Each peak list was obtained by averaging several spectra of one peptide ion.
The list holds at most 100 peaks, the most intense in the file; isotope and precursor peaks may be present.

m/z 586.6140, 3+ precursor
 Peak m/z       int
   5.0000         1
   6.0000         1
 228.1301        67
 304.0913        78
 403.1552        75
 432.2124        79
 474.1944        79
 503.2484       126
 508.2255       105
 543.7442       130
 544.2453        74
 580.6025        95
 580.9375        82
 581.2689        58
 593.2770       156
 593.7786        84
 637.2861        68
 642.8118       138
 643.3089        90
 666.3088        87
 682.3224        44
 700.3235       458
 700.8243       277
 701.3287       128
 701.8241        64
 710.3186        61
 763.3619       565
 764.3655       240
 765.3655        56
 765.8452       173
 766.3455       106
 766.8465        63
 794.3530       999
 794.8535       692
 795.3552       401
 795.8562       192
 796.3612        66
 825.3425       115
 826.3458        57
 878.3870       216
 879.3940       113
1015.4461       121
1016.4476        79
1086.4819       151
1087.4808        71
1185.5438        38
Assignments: 432.2124 (y4), 503.2484 (y5 +A), 666.3088 (y6 +Y), 763.3619 (y7 +P), 878.3870 (y8 +D), 1015.4461 (y9 +H), 508.2255 (y9++), 1086.4819 (y10 +A), 543.7442 (y10++), 1185.5438 (y11 +V), 593.2770 (y11++), 642.8118 (y12++ +V), 700.3235 (y13++ +D), 765.8452 (y14++ +M), 794.3530 (y15++ +G), 228.1301 (b3 +GLG), 474.1944 (b5 +MD), 580.6025 (precursor-H2O+++), 879.3940 (precursor++), 304.0913 (internal GMD), 403.1552 (internal GMDV), 544.2453 (y10++ isotope), 580.9375 (precursor-H2O+++ isotope), 581.2689 (precursor-H2O+++ 2nd isotope), 593.7786 (y11++ isotope), 643.3089 (y12++ isotope), 700.8243 (y13++ isotope), 701.3287 (y13++ 2nd isotope), 701.8241 (y13++ 3rd isotope), 764.3655 (y7 isotope), 765.3655 (y7 2nd isotope), 766.3455 (y14++ isotope), 766.8465 (y14++ 2nd isotope), 794.8535 (y15++ isotope), 795.3552 (y15++ 2nd isotope), 795.8562 (y15++ 3rd isotope), 1016.4476 (y9 isotope), 1087.4808 (y10 isotope)
Candidate sequences:
#1 GLGMDVVAHDPYAAADR	0.99
Modified residues: none
Elemental formula: C75H116N22O25S
Monoisotopic mass: 1756.8203 Da
Stretches of unproven order: G1-L2, A14-R17

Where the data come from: The analysed material came from Zea mays. Fragmentation was carried out by CID.